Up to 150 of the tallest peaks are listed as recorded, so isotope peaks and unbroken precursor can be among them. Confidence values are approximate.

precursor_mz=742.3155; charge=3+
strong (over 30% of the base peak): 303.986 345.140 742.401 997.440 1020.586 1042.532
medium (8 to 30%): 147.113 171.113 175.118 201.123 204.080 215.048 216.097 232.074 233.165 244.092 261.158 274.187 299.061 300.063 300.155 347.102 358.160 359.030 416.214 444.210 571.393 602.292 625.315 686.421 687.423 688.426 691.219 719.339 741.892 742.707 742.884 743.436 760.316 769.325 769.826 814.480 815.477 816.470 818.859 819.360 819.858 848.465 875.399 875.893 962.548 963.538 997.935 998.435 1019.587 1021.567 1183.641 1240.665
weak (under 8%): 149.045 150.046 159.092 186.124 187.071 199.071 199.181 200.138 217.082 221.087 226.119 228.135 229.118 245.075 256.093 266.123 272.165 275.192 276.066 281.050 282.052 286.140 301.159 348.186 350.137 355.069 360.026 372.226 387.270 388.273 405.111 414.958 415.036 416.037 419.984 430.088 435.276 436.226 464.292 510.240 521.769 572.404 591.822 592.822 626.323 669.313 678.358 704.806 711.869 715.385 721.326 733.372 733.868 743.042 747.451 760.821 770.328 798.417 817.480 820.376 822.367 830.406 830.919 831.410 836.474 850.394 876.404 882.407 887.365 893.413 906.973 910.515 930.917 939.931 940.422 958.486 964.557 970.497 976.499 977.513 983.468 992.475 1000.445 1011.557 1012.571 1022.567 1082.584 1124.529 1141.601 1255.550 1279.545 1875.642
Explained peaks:
  147.113 y1+
  159.092 immonium W
  186.124 y2-H2O+
  204.080 a2+
  232.074 b2+
  261.158 y3+
  347.102 b3+
  348.186 y4+
  510.240 y9++
  704.806 y12++
  719.339 y7+
  760.316 y13-H2O++
  760.821 y13-H2O++ isotope
  769.325 y13++
  769.826 y13++ isotope
  770.328 y13++ 2nd isotope
  818.859 y14++
  819.360 y14++ isotope
  819.858 y14++ 2nd isotope
  875.399 y15++
  875.893 y15++ isotope
  882.407 y8+
  930.917 y16-H2O++
  939.931 y16++
  997.440 y17++
  997.935 y17++ isotope
  998.435 y17++ 2nd isotope
  1279.545 y11+
Putative peptide: AC[+57.0215]DELVEEMEHYGQWSGGK
P(correct): 0.99
Also possible: none in contention
Elemental formula: C94H137N25O34S2
Precursor error: +2.0 ppm
Bonds covered: 13 of 18
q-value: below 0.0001
Protein's organism: Bos taurus

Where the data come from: Species sampled: Bos taurus. The sample: material: testes parenchyma. Digestion was done with trypsin. These are HCD spectra acquired on Q Exactive.